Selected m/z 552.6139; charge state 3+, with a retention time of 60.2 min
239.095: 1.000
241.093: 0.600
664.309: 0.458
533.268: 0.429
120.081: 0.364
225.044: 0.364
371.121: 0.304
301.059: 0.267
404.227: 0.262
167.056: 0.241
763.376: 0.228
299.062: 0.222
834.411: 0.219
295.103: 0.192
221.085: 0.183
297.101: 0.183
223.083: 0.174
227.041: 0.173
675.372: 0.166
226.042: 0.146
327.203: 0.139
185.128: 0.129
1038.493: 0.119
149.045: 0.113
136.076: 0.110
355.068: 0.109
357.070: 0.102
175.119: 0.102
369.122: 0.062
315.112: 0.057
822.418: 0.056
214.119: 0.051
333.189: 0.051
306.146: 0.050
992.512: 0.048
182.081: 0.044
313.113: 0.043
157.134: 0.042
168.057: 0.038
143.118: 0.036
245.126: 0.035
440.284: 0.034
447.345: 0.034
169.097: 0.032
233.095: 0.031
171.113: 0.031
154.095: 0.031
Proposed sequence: IAAYAQGFAVMEAASR
Conf.: very strong, 99%
Other contenders: none
Mods: none; Calculated mass: 1654.8137 Da; Error: +3.7 ppm; Share of listed intensity explained: 34%; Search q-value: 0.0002; Source protein: 6-phosphogluconate dehydrogenase, decarboxylating (gnd, Q579X5); Neutral mass: 1654.820 Da; Residues the ladder does not order: I1-A2, A3-Q6, G7-F8, A14-S15
Explained peaks:
120.081 → imm. F
136.076 → imm. Y
157.134 → a2
175.119 → y1
185.128 → b2
245.126 → y2-NH3
306.146 → AAY internal
333.189 → y3
404.227 → y4
533.268 → y5
664.309 → y6
763.376 → y7
822.418 → b8
834.411 → y8
992.512 → b10
1038.493 → y10

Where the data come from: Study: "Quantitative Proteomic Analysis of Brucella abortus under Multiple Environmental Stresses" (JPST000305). Sample: Brucella abortus. Recorded for this sample: strain: 104-M; material: cells. Digested with trypsin. Instrument used: Q Exactive.